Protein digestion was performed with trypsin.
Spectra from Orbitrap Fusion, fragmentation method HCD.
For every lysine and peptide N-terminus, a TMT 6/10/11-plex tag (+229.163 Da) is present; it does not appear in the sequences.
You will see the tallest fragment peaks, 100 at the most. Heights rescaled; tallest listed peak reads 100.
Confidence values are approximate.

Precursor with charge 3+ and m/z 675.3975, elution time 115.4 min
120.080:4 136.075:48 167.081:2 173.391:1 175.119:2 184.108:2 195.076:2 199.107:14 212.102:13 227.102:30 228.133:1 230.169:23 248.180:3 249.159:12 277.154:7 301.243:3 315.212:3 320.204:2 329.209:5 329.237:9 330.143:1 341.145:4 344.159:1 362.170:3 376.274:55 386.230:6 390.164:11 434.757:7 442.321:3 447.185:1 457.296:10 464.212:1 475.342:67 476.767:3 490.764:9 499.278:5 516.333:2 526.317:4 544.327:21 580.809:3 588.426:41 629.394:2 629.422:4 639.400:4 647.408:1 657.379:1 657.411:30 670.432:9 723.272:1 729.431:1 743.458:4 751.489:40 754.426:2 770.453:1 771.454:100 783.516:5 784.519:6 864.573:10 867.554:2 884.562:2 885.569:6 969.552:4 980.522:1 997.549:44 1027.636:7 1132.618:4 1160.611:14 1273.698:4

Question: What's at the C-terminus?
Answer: Lysine, i.e. K.

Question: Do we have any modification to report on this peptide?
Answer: None.

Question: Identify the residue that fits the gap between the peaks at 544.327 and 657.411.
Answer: A residue mass of 113.084, that of leucine or isoleucine (L/I), matches the observed gap of 113.084.

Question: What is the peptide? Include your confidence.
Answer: VQSINPEYLYLVK
Probability correct: 99%

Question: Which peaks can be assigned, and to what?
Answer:
* 136.075 = Y immonium
* 184.108 = internal NP-CO
* 199.107 = internal PE-CO
* 212.102 = internal NP
* 227.102 = internal PE
* 228.133 = internal IN
* 230.169 = intact tag
* 249.159 = internal YL-CO
* 277.154 = internal YL
* 301.243 = a1
* 329.237 = b1
* 341.145 = internal NPE
* 376.274 = y1
* 390.164 = internal PEY
* 457.296 = b2
* 475.342 = y2
* 516.333 = a3
* 526.317 = b3-H2O
* 544.327 = b3
* 588.426 = y3
* 639.400 = b4-H2O
* 657.411 = b4
* 743.458 = a5
* 751.489 = y4
* 754.426 = b5-NH3
* 771.454 = b5
* 864.573 = y5
* 969.552 = a7
* 980.522 = b7-NH3
* 997.549 = b7
* 1027.636 = y6
* 1132.618 = a8
* 1160.611 = b8
* 1273.698 = b9

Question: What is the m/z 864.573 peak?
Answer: The annotation at m/z 864.573 is y5, which stands for the last 5 residues (LYLVK), charge 1+.